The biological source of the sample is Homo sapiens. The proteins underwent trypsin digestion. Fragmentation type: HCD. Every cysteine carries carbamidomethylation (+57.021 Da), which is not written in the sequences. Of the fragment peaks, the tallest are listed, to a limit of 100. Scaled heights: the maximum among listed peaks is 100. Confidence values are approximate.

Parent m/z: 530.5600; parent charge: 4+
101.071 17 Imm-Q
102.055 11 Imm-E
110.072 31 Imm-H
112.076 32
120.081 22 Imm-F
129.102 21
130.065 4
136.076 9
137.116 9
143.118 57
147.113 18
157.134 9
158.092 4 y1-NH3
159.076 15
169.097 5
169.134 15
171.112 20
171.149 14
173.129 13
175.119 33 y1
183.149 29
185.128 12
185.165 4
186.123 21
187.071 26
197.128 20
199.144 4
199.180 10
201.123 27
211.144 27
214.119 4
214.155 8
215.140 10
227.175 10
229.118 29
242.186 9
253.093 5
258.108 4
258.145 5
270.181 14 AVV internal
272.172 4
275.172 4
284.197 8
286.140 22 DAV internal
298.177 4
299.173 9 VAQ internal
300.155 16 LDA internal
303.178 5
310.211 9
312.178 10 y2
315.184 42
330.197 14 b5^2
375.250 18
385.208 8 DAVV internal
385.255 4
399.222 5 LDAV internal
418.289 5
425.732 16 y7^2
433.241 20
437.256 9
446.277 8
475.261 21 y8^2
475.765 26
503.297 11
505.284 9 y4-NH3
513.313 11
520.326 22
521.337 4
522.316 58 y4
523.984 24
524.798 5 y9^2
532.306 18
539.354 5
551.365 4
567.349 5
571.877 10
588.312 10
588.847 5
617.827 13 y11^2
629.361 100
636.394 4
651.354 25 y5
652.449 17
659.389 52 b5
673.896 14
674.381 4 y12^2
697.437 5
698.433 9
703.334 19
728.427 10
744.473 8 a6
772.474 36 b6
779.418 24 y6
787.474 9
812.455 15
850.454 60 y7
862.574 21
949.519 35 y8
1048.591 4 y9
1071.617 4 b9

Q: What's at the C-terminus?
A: R, arginine.

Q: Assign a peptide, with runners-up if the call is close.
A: [Acetyl]-NVKFKILDAVVAQEPLHR, probability 95%
Looks chimeric with: LKLPSIPLVPVSAQK (3+), giving y1 147.113, b2 242.186, y2 275.172, y4 433.241, y5 532.306, b5 539.354, y6 629.361, y7 728.427, b8 862.574